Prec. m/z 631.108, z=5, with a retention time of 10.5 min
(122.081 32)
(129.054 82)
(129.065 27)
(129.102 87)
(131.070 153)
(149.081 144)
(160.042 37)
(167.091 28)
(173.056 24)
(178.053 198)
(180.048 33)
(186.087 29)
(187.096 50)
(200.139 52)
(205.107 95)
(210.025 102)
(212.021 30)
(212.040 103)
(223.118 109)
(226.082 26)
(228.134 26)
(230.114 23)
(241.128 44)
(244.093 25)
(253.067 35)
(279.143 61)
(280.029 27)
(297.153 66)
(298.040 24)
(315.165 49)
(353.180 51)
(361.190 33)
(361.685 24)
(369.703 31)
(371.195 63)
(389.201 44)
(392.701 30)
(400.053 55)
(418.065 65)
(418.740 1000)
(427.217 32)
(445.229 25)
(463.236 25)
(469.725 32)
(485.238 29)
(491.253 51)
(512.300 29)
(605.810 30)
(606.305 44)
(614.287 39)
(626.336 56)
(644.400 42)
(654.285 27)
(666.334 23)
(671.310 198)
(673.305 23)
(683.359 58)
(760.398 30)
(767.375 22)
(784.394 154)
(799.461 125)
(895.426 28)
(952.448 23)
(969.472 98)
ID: NLRGANGTDGAQTQKLGEENQGQLGNESHK
Confidence in the match: high, 90%
Elemental formula: C126H207N45O50; Cleavages seen: 9 of 29; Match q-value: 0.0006; Protein match: RIKEN cDNA 4930407I10 gene (4930407I10Rik, D3Z5T8); Residues: 664-693; Neutral mass: 3150.504 Da; Order taken from the database: N1-L2, R3-A5, D9-Q12, T13-Q21, G22-L24, N26-K30
Matched peaks: 614.287 -> y5, 671.310 -> y6, 969.472 -> y9, 485.238 -> y9^2+, 666.334 -> y18^3+, 228.134 -> b2, 512.300 -> b5, 626.336 -> b6, 683.359 -> b7, 784.394 -> b8, 392.701 -> b8^2+, 129.102 -> y1-H2O, 654.285 -> y6-NH3, 895.426 -> y8-NH3, 952.448 -> y9-NH3, 767.375 -> b8-NH3, 469.725 -> b10-H2O^2+, 200.139 -> a2, 244.093 -> internal-DGA

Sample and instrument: In terms of species, the sample is from Mus musculus. Sample details: material: testis lysate; treatment: immunoprecipitation with anti-SMG7. Protein cleavage by trypsin. MS/MS on LTQ Orbitrap Elite, fragmentation by HCD.